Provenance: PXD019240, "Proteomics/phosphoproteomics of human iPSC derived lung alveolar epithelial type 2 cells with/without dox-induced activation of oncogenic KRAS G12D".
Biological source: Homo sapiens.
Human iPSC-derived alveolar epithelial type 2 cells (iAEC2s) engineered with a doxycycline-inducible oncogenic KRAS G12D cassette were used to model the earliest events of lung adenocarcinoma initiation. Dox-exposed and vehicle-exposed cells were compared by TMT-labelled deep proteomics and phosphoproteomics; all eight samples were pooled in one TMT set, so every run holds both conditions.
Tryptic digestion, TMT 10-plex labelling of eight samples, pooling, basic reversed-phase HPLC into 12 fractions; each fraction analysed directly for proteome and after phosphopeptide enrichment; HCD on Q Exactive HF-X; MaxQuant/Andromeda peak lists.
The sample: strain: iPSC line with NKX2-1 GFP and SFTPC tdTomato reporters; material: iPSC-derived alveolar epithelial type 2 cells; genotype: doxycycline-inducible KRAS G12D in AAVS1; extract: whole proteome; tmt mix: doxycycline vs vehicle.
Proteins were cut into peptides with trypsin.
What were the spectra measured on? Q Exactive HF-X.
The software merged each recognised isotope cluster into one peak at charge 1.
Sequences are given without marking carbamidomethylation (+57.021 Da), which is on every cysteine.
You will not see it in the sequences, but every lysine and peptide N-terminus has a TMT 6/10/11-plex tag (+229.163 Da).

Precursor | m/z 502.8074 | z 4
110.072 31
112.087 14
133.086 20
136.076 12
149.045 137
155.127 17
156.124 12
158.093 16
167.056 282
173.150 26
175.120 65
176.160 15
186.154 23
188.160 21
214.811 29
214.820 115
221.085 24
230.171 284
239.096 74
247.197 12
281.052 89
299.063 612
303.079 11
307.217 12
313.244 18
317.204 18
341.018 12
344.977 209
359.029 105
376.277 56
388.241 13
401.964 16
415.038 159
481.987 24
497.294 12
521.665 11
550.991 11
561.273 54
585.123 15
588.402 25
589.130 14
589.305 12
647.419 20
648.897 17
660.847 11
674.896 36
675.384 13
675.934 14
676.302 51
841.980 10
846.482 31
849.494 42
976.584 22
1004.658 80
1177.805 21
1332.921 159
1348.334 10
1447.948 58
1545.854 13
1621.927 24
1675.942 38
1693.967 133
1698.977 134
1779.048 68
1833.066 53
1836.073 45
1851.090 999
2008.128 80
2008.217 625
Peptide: SEDDEKLKK [strong]
Modified residues: only the fixed ones
Elemental formula: C77[13C]16H158N16[15N]4O27
Intensity explained: 24%
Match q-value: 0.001
Source protein: SAP domain-containing ribonucleoprotein (SARNP, P82979)
Protein positions: 168-176
Measured neutral mass: 2007.200 Da
Peak labels:
230.17 tag ion
317.20 b(1)
376.28 y(1)
401.96 y(4)^3
521.67 y(7)^3
561.27 b(3)
676.30 b(4)
1332.92 y(5)
1447.95 y(6)
2008.22 parent